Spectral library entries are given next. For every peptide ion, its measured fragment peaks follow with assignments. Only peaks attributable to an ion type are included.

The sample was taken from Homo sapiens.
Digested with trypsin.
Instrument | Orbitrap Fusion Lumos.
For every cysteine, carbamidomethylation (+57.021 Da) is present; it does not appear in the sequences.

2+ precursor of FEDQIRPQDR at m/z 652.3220
[120.080, 36%] = immonium F
[175.118, 100%] = y1
[244.092, 9%] = internal DQ
[249.122, 37%] = a2
[273.122, 5%] = y2-NH3
[277.117, 22%] = b2
[290.146, 7%] = y2
[392.144, 9%] = b3
[447.747, 6%] = y7-H2O++
[448.241, 6%] = y7-NH3++
[456.753, 91%] = y7++
[497.247, 6%] = y4-H2O
[498.227, 8%] = y4-NH3
[505.759, 6%] = y8-NH3++
[514.266, 53%] = y8++
[515.256, 56%] = y4
[520.204, 15%] = b4
[643.315, 12%] = p-H2O++
[643.812, 27%] = p-NH3++
[654.330, 23%] = y5-NH3
[767.412, 21%] = y6-NH3
[789.385, 18%] = b6
[895.475, 9%] = y7-NH3
[1129.523, 82%] = b9
[1139.539, 8%] = y9-NH3
Estimated confidence: 99%

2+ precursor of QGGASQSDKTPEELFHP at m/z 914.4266
[168.077, 13%] = b2-H2O
[227.102, 12%] = internal PE
[235.118, 89%] = y2-H2O
[243.108, 16%] = b3
[253.129, 92%] = y2
[257.139, 29%] = internal FH-CO
[285.134, 33%] = internal FH
[297.119, 31%] = b4-NH3
[314.147, 19%] = b4
[356.147, 43%] = internal PEE
[383.167, 15%] = b5-H2O
[401.178, 17%] = b5
[469.232, 15%] = internal PEEL
[599.245, 25%] = b7-NH3
[616.296, 21%] = internal PEELF
[713.286, 23%] = b8-H2O
[753.357, 31%] = y6-H2O
[771.367, 23%] = y6
[847.886, 27%] = b16-H2O++
[848.390, 46%] = b16-NH3++
[856.896, 34%] = b16++
[857.397, 45%] = b16++ 13C
[868.419, 59%] = y7
[905.919, 100%] = p-NH3++
[943.413, 56%] = b10-NH3
[960.438, 22%] = b10
[969.465, 22%] = y8
[1298.548, 19%] = b13-NH3
[1299.612, 35%] = y11
[1410.641, 28%] = b14-H2O
[1411.632, 34%] = b14-NH3
[1558.698, 58%] = b15-NH3
[1575.717, 45%] = b15
Estimated confidence: 99%

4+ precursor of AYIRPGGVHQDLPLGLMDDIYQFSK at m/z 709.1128
[183.149, 6%] = internal LP-CO
[211.144, 5%] = internal LP
[234.144, 12%] = y2
[247.075, 5%] = internal MD
[268.165, 17%] = internal PLG
[292.129, 13%] = internal YQ
[344.144, 7%] = internal DDI
[362.102, 14%] = internal MDD
[381.213, 21%] = y3
[492.247, 10%] = y4-NH3
[504.294, 5%] = b4
[509.271, 12%] = y4
[540.291, 6%] = b10++
[597.805, 70%] = b11++
[654.347, 100%] = b12++
[672.336, 44%] = y5
[702.874, 18%] = b13++
[759.417, 11%] = b14++
[785.418, 13%] = y6
[787.926, 64%] = b15++
[814.463, 8%] = b8
[844.469, 20%] = b16++
[900.448, 19%] = y7
[951.520, 12%] = b9
[997.466, 4%] = y8-H2O
[998.469, 5%] = y8-H2O 13C
[1015.473, 44%] = y8
[1025.013, 11%] = b19++
[1146.517, 19%] = y9
[1194.603, 17%] = b11
[1307.690, 24%] = b12
[1316.632, 5%] = y11
Estimated confidence: 99%

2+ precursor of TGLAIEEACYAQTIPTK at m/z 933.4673
[157.133, 7%] = internal LA-CO
[159.076, 10%] = b2
[171.112, 5%] = internal GL
[185.127, 6%] = internal LA
[243.133, 6%] = internal IE
[244.165, 8%] = a3
[248.160, 10%] = y2
[272.160, 57%] = b3
[315.205, 6%] = a4
[325.187, 16%] = b4-H2O
[343.197, 57%] = b4
[345.213, 100%] = y3
[428.287, 13%] = a5
[456.281, 10%] = b5
[458.296, 12%] = y4
[585.323, 7%] = b6
[758.441, 10%] = y7
[1081.529, 15%] = y9
[1152.573, 28%] = y10
[1281.615, 22%] = y11
[1410.650, 52%] = y12
[1523.750, 10%] = y13
[1524.743, 19%] = y13 13C
Estimated confidence: 99%